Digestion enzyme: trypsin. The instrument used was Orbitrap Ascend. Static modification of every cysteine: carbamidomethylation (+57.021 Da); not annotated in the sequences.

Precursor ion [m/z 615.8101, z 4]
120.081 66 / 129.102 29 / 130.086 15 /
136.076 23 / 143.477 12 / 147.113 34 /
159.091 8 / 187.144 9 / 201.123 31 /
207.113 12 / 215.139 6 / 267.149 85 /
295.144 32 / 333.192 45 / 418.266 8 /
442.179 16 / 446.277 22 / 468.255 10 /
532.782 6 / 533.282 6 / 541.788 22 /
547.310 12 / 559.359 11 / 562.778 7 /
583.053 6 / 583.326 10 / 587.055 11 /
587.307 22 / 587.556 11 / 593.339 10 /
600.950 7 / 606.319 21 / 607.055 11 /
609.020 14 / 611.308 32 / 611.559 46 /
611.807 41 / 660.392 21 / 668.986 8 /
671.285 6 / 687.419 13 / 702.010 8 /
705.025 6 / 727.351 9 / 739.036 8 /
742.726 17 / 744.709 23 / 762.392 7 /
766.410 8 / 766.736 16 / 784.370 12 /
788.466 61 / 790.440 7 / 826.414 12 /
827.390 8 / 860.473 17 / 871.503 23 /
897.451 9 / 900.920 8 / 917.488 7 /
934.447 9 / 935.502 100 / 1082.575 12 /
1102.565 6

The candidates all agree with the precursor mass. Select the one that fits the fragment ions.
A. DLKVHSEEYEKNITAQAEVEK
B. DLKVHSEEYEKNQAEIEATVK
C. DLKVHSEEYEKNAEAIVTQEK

Best fit: B

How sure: 99%
Interpreted peaks: 147.113 -> y_1+; 418.266 -> y_4+; 547.310 -> y_5+; 660.392 -> y_6+; 860.473 -> y_8+; 1102.565 -> y_10+; 826.414 -> y_14++; 934.447 -> y_16++; 668.986 -> y_17+++; 702.010 -> y_18+++; 744.709 -> y_19+++; 587.055 -> y_20++++; 593.339 -> b_5+; 900.920 -> b_15++; 600.950 -> b_15+++; 129.102 -> y_1-H2O+; 130.086 -> y_1-NH3+; 827.390 -> b_14-H2O++; 201.123 -> a_2+; 611.308 -> p-H2O++++; 611.559 -> p-NH3++++; 136.076 -> imm Y; 587.307 -> y_20++++ iso1; 587.556 -> y_20++++ iso2; 611.807 -> p-NH3++++ iso1